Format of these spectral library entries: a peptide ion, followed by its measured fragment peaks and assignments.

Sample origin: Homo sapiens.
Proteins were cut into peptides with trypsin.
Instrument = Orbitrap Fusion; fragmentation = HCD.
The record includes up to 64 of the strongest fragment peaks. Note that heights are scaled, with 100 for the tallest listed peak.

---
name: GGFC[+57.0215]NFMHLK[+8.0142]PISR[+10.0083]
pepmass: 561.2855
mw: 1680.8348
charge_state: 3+
peak_list:
- [120.081, 100, "immonium F"]
- [129.102, 9]
- [133.042, 11, "immonium C(cam)"]
- [133.085, 8]
- [136.075, 16]
- [137.116, 9]
- [165.102, 6]
- [173.128, 24]
- [177.102, 7]
- [178.052, 8]
- [185.127, 7, "y1"]
- [186.123, 13]
- [197.030, 100]
- [199.026, 25]
- [199.181, 8]
- [210.025, 64]
- [212.020, 15]
- [241.650, 7, "y4²⁺"]
- [246.180, 6]
- [275.081, 7, "internal-C[+57.0215]N"]
- [327.200, 6]
- [422.150, 12, "b4"]
- [434.777, 17, "y7²⁺"]
- [474.591, 6]
- [482.296, 63, "y4"]
- [500.296, 12, "y8²⁺"]
- [510.338, 7]
- [513.316, 7]
- [523.262, 7]
- [533.291, 6]
- [573.833, 11, "y9²⁺"]
- [574.335, 15, "y9²⁺ iso1"]
- [584.349, 13]
- [595.025, 6]
- [618.402, 27, "y5"]
- [621.359, 7]
- [622.347, 11, "y10-NH3²⁺"]
- [630.359, 6]
- [630.855, 36, "y10²⁺"]
- [639.318, 8]
- [660.374, 11]
- [661.399, 9]
- [665.311, 6]
- [677.395, 6]
- [677.907, 12]
- [679.905, 6]
- [691.247, 6]
- [702.358, 12, "y11-NH3²⁺"]
- [710.368, 14]
- [710.869, 56, "y11²⁺"]
- [711.863, 26]
- [731.486, 24, "y6"]
- [734.439, 25]
- [736.503, 26]
- [759.463, 7]
- [780.404, 8]
- [784.413, 8, "y12²⁺"]
- [784.913, 9, "y12²⁺ iso1"]
- [810.401, 8]
- [836.393, 8]
- [868.543, 22, "y7"]
- [904.542, 6]
- [975.570, 6]
- [999.586, 11, "y8"]
ID confidence: 0.99

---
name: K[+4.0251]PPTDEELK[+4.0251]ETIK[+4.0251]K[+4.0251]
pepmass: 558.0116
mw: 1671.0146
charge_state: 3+
peak_list:
- [120.080, 7]
- [129.102, 4]
- [132.121, 2]
- [133.127, 23, "y1-H2O"]
- [134.111, 3, "y1-NH3"]
- [136.075, 2]
- [141.783, 2]
- [143.081, 21]
- [151.137, 5, "y1"]
- [161.092, 9]
- [169.162, 2]
- [173.431, 5]
- [175.118, 4]
- [233.140, 2]
- [233.165, 37]
- [253.119, 9]
- [261.160, 17]
- [271.129, 5]
- [274.680, 5]
- [283.259, 3, "y2"]
- [283.686, 37]
- [285.155, 3]
- [289.140, 2]
- [303.167, 16]
- [323.207, 6]
- [357.722, 3]
- [411.187, 3]
- [438.269, 3]
- [461.585, 3]
- [469.310, 7]
- [507.964, 2]
- [513.636, 3]
- [513.972, 15, "y13³⁺"]
- [536.286, 2]
- [543.312, 2, "b5"]
- [548.361, 2]
- [552.340, 4, "precursor-NH3³⁺"]
- [556.364, 2, "y9-H2O²⁺"]
- [566.367, 100]
- [582.310, 4]
- [582.506, 3]
- [608.421, 3, "y5-H2O"]
- [615.326, 4]
- [626.433, 5, "y5"]
- [629.331, 2]
- [668.311, 3]
- [669.275, 3]
- [672.368, 3]
- [673.399, 2, "y11²⁺"]
- [673.899, 2, "y11²⁺ iso1"]
- [695.389, 9, "b12²⁺"]
- [698.604, 2]
- [704.393, 4]
- [713.432, 6]
- [721.419, 4]
- [721.927, 24, "y12²⁺"]
- [761.447, 5, "b13²⁺"]
- [769.951, 5]
- [770.453, 25, "y13²⁺"]
- [784.360, 2, "b7-NH3"]
- [801.394, 4, "b7"]
- [826.522, 17]
- [914.467, 3, "b8"]
- [1345.838, 2]
ID confidence: 0.99

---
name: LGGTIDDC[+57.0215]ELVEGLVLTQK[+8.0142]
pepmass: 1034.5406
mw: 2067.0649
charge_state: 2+
peak_list:
- [120.081, 83]
- [127.131, 20]
- [129.101, 36]
- [130.065, 21]
- [131.138, 18]
- [136.075, 62]
- [137.115, 16, "y1-H2O"]
- [138.055, 18]
- [141.923, 28]
- [142.027, 20]
- [143.118, 17, "a2"]
- [159.091, 56]
- [171.112, 34, "b2"]
- [173.092, 28]
- [173.456, 29]
- [175.198, 23]
- [183.149, 19]
- [191.116, 18]
- [199.107, 23]
- [201.123, 38]
- [210.025, 45]
- [212.891, 16]
- [227.103, 34]
- [230.115, 17]
- [230.170, 24]
- [248.182, 24]
- [283.178, 21]
- [311.171, 50, "b4-H2O"]
- [323.209, 30]
- [325.187, 19]
- [329.183, 31, "b4"]
- [337.150, 25]
- [384.233, 51, "y3"]
- [389.818, 20]
- [394.154, 20]
- [441.829, 21]
- [444.205, 23]
- [485.247, 31]
- [497.316, 75, "y4"]
- [502.226, 25]
- [549.025, 21]
- [566.365, 44]
- [590.318, 19]
- [596.385, 50, "y5"]
- [766.491, 56, "y7"]
- [817.428, 20]
- [851.440, 38]
- [869.428, 32]
- [872.412, 22]
- [895.538, 100, "y8"]
- [901.477, 27]
- [994.601, 52, "y9"]
- [1012.084, 27]
- [1095.418, 25]
- [1107.688, 44, "y10"]
- [1129.583, 31]
- [1130.061, 29]
- [1130.606, 29]
- [1167.612, 27]
- [1174.565, 25]
- [1314.705, 31]
- [1396.769, 30, "y12"]
- [1627.813, 33]
- [1628.860, 24]
ID confidence: 0.99

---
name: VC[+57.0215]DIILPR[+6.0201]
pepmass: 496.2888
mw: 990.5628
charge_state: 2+
peak_list:
- [125.270, 20]
- [142.550, 20]
- [142.567, 24]
- [142.579, 25]
- [142.672, 32]
- [142.684, 22]
- [173.433, 83]
- [205.285, 24]
- [205.463, 26]
- [207.874, 25]
- [210.025, 35]
- [396.202, 26]
- [444.119, 28]
- [455.215, 25]
- [504.365, 41, "y4"]
- [617.449, 37, "y5"]
- [657.099, 27]
- [732.477, 100, "y6"]
- [892.493, 42, "y7"]
ID confidence: 0.99